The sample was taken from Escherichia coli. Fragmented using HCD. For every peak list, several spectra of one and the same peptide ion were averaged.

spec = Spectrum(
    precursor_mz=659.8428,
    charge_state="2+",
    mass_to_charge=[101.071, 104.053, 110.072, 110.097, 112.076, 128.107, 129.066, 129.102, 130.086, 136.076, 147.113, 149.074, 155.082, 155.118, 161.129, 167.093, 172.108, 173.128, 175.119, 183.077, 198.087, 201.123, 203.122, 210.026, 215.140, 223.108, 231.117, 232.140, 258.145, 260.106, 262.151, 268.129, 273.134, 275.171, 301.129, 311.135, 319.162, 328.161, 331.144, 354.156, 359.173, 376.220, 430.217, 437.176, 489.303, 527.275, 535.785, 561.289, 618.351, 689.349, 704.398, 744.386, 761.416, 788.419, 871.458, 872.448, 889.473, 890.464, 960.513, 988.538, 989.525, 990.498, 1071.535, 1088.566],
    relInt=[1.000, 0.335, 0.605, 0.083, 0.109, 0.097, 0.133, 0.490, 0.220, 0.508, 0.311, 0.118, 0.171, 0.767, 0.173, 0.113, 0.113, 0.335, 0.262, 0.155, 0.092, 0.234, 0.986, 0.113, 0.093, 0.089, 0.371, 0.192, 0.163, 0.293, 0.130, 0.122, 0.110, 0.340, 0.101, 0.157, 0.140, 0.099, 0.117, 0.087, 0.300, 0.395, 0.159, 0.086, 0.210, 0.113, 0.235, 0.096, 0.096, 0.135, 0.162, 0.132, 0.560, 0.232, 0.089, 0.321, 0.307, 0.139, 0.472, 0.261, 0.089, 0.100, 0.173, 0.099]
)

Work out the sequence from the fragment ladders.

From precursor m/z 659.8428 and charge 2+, the neutral mass comes to 1317.671 Da.

Here is the y series, read from the C-terminus and starting from water plus a proton (19.018):
y1 147.113: +128.095 = K
y? 275.171: +128.058 = possibly Q, or A + G
y? 376.220: +101.049 = T
y? 489.303: +113.083 = L/I
y? 704.398: +215.095 = possibly N + T, or Q + S
y? 761.416: +57.018 = G
y? 889.473: +128.057 = Q
y? 960.513: +71.040 = A
y? 1088.566: +128.053 = Q
Step from the final y ion to the whole peptide (MH+): 230.11 = possibly M + V

Beginning at a proton (1.007), read the b ions from the N-terminus:
b2 231.117: +230.110 = possibly E + T, or M + V
b3 359.173: +128.056 = Q
b4 430.217: +71.044 = A

Sequence with mass gaps: (230.110 Da)QAQG(215.095 Da)LT(128.058 Da)K. Each L may be isoleucine.

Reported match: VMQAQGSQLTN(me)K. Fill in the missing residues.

The gap of 230.110 is VM, calculated 230.109.
The gap of 215.095 is SQ, calculated 215.091.
The gap of 128.058 is N(me), calculated 128.059.
The peptide's calculated mass is 1317.671 Da.

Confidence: 99%
Assigned peaks:
- 101.07: immonium Q
- 203.12: a2
- 761.42: y7
- 129.10: y1-H2O
- 960.51: y9
- 376.22: y3
- 231.12: b2
- 275.17: y2
- 104.05: immonium M
- 872.45: y8-NH3
- 147.11: y1
- 889.47: y8
- 359.17: b3
- 260.11: internal MQ
- 535.79: y10-H2O^2
- 130.09: y1-NH3
- 489.30: y4
- 1071.54: y10-NH3
- 258.15: y2-NH3
- 704.40: y6
- 430.22: b4
- 890.46: y8 isotope
- 744.39: y7-NH3
- 331.14: internal MQA
- 1088.57: y10
- 328.16: internal QAQ
- 215.14: internal LT
- 871.46: y8-H2O